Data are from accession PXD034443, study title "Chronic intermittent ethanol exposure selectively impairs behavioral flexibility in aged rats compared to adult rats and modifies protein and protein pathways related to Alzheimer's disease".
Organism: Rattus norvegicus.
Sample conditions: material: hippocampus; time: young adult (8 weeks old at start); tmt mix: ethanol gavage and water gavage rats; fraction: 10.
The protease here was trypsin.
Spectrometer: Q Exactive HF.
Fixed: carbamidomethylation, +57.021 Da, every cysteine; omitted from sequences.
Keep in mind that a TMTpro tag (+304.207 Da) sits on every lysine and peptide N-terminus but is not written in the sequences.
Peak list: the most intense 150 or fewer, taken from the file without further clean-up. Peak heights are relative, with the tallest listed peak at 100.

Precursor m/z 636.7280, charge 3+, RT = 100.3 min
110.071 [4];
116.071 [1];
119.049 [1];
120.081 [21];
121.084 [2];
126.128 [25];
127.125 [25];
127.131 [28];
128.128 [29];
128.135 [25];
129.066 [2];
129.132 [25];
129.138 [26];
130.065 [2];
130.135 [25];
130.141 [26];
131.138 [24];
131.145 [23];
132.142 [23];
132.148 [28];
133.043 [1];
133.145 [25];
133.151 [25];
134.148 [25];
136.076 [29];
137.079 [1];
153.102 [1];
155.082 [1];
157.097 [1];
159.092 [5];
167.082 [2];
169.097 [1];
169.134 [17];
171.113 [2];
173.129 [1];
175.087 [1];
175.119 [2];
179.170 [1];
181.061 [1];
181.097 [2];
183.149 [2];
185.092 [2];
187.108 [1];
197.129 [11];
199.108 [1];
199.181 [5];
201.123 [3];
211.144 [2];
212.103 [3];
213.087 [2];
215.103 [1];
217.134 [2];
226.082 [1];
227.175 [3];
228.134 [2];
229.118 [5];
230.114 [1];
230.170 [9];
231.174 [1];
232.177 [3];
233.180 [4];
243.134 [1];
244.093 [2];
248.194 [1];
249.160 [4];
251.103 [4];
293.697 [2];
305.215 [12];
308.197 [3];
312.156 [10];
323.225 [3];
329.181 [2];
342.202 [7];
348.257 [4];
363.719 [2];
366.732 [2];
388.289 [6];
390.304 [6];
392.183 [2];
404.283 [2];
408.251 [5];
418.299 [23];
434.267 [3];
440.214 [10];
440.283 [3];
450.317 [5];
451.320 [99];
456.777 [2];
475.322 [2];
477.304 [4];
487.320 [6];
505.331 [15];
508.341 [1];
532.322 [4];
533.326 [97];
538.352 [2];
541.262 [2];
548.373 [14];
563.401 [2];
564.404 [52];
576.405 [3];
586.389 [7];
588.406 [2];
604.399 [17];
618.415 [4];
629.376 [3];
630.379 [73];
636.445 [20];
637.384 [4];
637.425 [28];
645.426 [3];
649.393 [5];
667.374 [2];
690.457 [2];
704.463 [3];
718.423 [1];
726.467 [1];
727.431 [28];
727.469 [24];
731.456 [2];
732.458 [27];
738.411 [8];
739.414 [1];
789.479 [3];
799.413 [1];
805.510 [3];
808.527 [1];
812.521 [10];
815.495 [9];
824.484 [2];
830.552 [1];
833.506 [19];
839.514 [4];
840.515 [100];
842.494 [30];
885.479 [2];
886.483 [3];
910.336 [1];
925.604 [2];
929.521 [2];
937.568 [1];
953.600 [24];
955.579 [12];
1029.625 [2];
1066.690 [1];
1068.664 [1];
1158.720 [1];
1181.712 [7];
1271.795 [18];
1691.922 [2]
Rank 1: IDPPLIIDYLK
Estimated confidence: 99%
Next best: none
Elemental formula: C79[13C]14H152N14[15N]4O23 | Calculated mass: 1907.1629 Da | Matched intensity: 72% | Bonds covered: 10 of 10 | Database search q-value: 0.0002 | From protein: Poly [ADP-ribose] polymerase (Parp14, F1LZ05) | Position in protein: 670-680 | Measured neutral mass: 1907.162 Da | Order not fixed by the main ion series: none
Assigned peaks: reporter ion at 126.128, reporter ion at 127.125, reporter ion at 127.131, reporter ion at 128.128, reporter ion at 128.135, reporter ion at 129.132, reporter ion at 129.138, reporter ion at 130.135, reporter ion at 130.141, reporter ion at 131.138, reporter ion at 131.145, reporter ion at 132.142, reporter ion at 132.148, reporter ion at 133.145, reporter ion at 133.151, reporter ion at 134.148, Imm-Y at 136.076, Imm-Y iso1 at 137.079, int(PL-28) at 183.149, int(DP-28) at 185.092, int(LI-28) at 199.181, int(ID-28) at 201.123, int(PL) at 211.144, int(DP) at 213.087, int(LI) at 227.175, int(ID) at 229.118, whole tag at 305.215, int(PPL) at 308.197, int(IID) at 342.202, a1 at 390.304, int(IDY) at 392.183, b1 at 418.299, y1 at 451.320, a2 at 505.331, b2 at 533.326, y2 at 564.404, b3 at 630.379, int(PPLIID) at 649.393, b4 at 727.431, y3 at 727.469, a5 at 812.521, y4-18 at 824.484, b5 at 840.515, y4 at 842.494, a6 at 925.604, y5-18 at 937.568, b6 at 953.600, y5 at 955.579, b7 at 1066.690, y6 at 1068.664, b8 at 1181.712